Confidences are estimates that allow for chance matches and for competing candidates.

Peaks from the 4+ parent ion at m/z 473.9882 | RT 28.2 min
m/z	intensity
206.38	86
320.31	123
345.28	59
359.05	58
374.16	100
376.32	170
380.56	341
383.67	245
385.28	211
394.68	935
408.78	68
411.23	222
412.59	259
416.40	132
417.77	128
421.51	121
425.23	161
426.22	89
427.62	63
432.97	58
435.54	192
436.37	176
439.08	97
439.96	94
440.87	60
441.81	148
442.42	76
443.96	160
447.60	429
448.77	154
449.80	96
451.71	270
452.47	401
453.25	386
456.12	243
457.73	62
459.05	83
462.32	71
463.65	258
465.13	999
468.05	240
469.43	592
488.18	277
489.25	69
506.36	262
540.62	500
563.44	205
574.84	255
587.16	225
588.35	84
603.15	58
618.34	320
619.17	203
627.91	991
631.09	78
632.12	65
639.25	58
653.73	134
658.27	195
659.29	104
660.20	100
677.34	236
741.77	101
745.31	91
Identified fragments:
- 411.23: y3
- 639.25: y5
- 320.31: y5(2+)
- 506.36: y8(2+)
- 574.84: y9(2+)
- 618.34: y10(2+)
- 653.73: y11(2+)
- 359.05: b1
- 488.18: b2
- 587.16: b3
- 658.27: b4
- 745.31: b5
- 441.81: b6(2+)
- 563.44: b8(2+)
- 627.91: b9(2+)
- 677.34: b10(2+)
- 741.77: b11(2+)
- 489.25: b2 iso1
- 588.35: b3 iso1
- 659.29: b4 iso1
Leading candidate: (tmt)-EEVASHDQEVEHVR (99%)
Modifications: a TMT 6/10/11-plex tag on the N-terminus
Chemical formula: C76[13C]4H126N23[15N]O29
Calculated mass: 1891.9227 Da
Error: +0.5 ppm
Backbone bonds with an ion: 10 of 13
Source protein: Cingulin (Cgn, P59242)
Residues the ladder does not order: D7-Q8, H12-R14

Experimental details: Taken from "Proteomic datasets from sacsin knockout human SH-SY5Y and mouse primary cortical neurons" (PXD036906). Species: Mus musculus. Protease used: trypsin. These are CID spectra. MS2 resolution: low (0.5 m/z tolerance).